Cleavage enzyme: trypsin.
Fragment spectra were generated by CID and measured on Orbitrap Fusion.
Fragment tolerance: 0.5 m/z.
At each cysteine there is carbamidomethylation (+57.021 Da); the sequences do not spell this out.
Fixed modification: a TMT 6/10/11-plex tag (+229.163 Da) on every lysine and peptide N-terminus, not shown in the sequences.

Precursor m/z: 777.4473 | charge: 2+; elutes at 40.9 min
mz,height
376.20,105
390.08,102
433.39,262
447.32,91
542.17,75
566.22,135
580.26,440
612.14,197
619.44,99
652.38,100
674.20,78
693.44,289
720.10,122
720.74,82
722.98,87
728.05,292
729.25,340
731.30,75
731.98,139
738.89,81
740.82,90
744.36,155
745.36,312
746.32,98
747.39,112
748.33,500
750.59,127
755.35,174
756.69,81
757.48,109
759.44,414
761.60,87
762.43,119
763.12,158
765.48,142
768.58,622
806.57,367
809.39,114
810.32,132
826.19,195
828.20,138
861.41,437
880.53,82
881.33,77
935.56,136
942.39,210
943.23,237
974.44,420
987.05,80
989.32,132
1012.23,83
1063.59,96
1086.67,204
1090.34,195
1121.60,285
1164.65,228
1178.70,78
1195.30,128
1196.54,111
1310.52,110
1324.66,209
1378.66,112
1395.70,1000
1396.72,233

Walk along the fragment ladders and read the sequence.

The precursor's neutral mass is 1552.880 Da, given m/z 777.4473 and charge 2+.

y ladder, read from the C-terminal end, beginning with water plus a proton (19.018):
y1 376.20: +357.18 = K(+229.16)
y2 433.39: +57.19 = G
y3 580.26: +146.87 = F
y4 693.44: +113.18 = L/I
y5 806.57: +113.13 = L/I
y6 935.56: +128.99 = E
y7 1063.59: +128.03 = Q
y8 1164.65: +101.06 = T
Gap between the last y ion and the whole peptide (MH+): 389.24 = C(+57.02) with the terminal +229.16

b-ion series, N-terminus onward, starting at 1.007 (a proton):
b1 390.08: +389.07 = C(+57.02) with the terminal +229.16
b(n) 748.33: +358.25 = a stretch that the mass alone does not identify
b(n) 861.41: +113.08 = L/I
b(n) 974.44: +113.03 = L/I
b(n) 1121.60: +147.16 = F
b(n) 1178.70: +57.10 = G
Mass difference, last b ion to MH+ minus H2O: 357.18 = K(+229.16)

Peptide matched to the spectrum: CTQELLFGK, computed mass 1552.869 Da. The ladders do not distinguish L from I.

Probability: 99%
Interpreted peaks:
  768.58 precursor-H2O^2
  748.33 b4
  580.26 y3
  861.41 b5
  974.44 b6
  806.57 y5
  693.44 y4
  1121.60 b7
  433.39 y2
  1164.65 y8
  935.56 y6
  376.20 y1
  390.08 b1
  1063.59 y7
  1178.70 b8
  731.30 b4-NH3